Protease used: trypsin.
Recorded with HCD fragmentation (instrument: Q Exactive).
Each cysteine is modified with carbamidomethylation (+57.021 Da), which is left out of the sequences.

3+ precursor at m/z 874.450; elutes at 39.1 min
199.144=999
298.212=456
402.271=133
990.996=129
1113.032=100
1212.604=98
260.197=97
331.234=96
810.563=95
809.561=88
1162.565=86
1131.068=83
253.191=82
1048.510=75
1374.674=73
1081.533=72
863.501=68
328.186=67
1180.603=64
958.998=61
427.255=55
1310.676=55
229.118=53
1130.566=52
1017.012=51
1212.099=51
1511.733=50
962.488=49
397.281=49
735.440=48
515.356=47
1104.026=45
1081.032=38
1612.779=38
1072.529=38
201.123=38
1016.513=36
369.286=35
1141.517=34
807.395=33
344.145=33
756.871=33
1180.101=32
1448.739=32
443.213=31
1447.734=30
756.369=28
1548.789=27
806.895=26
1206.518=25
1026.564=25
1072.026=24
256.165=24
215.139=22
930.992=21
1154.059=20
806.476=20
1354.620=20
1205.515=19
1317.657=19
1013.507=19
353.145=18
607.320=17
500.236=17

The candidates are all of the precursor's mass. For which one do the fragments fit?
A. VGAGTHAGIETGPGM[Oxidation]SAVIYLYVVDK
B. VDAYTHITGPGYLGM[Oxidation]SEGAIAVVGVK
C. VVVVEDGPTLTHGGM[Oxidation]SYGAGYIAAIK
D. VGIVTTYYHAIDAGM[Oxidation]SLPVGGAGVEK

C - VVVVEDGPTLTHGGM[Oxidation]SYGAGYIAAIK. b and y ion matches: 3 for A, 1 for B, 23 for C and 0 for D.

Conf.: almost certain, 99%
Identified fragments:
199.144	b2
298.212	b3
402.271	y4
990.996	y20 2+
1113.032	y22 2+
1212.604	y24 2+ 13C
260.197	y2
331.234	y3
1162.565	y23 2+
1131.068	y23-CH4SO 2+ 13C
1048.510	y21 2+
1374.674	y14
1081.533	y22-CH4SO 2+ 13C
863.501	y9
328.186	internal VVE
1180.603	y24-CH4SO 2+ 13C
958.998	y20-CH4SO 2+
427.255	internal VVVE
1310.676	y14-CH4SO
229.118	internal VE
1130.566	y23-CH4SO 2+
1017.012	y21-CH4SO 2+ 13C
1212.099	y24 2+
1511.733	y15
962.488	y19 2+
397.281	b4
735.440	y7
515.356	y5
1104.026	y22-H2O 2+
1081.032	y22-CH4SO 2+
1612.779	y16
201.123	internal VE-CO
1016.513	y21-CH4SO 2+
369.286	a4
807.395	y16 2+ 13C
344.145	internal VED
756.871	y15 2+ 13C
1180.101	y24-CH4SO 2+
1448.739	y15-CH4SO 13C
443.213	internal VVED
1447.734	y15-CH4SO
756.369	y15 2+
1548.789	y16-CH4SO
806.895	y16 2+
1026.564	y10
256.165	internal IAA
215.139	internal TL
1154.059	y23-NH3 2+
806.476	y8
1317.657	y13
607.320	internal PTLTHG